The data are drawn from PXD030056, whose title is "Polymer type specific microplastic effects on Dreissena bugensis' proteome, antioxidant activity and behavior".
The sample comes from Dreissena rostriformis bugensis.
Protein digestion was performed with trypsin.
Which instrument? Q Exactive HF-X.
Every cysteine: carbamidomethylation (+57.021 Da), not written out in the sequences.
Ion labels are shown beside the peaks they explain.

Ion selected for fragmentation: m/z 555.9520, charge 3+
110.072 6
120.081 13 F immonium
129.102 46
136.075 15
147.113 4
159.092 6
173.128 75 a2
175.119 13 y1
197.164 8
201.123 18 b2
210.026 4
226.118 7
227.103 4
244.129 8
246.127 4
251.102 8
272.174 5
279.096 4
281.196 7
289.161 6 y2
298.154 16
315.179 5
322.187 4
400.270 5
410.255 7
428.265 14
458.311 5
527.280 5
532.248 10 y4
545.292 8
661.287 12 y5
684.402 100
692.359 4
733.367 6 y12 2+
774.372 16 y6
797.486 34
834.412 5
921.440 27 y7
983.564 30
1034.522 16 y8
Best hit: SLSTDKLFLENENR (99%)
Mods: none; Elemental formula: C71H116N20O26; Calculated monoisotopic mass: 1664.8370 Da; Mass error: -1.7 ppm; Share of listed intensity explained: 36%; Cleavages seen: 8 of 13; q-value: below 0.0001